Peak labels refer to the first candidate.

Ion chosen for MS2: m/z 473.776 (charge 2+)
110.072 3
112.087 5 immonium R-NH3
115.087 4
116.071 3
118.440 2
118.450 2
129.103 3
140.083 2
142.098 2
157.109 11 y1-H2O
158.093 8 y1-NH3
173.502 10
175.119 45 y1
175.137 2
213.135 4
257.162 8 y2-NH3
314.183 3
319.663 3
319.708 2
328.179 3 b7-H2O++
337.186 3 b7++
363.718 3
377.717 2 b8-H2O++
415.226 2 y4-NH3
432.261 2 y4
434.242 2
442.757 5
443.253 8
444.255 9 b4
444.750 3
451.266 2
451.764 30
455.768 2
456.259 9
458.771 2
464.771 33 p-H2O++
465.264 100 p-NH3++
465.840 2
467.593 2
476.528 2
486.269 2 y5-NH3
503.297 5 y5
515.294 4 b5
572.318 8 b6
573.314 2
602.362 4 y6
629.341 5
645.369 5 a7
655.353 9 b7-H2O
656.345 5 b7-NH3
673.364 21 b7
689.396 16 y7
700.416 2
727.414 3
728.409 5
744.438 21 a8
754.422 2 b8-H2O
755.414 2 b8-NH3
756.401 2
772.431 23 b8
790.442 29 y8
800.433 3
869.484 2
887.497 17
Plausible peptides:
* RTSVAGTVR	secure
Modifications: none
Chemical formula: C38H71N15O13
Share of listed intensity explained: 71%
Bonds covered: 8 of 8
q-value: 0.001

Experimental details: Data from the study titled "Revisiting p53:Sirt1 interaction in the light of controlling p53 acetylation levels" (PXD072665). The sample material stems from Homo sapiens. Sample details: material: recombinant acetylated p53 with Sirt1; genotype: p53 wild type (tetrameric), acetylated by p300; treatment: Sirt1 deacetylation with NAD+; time: 0 min after Sirt1 addition; extract: ArgC digest. These are HCD spectra.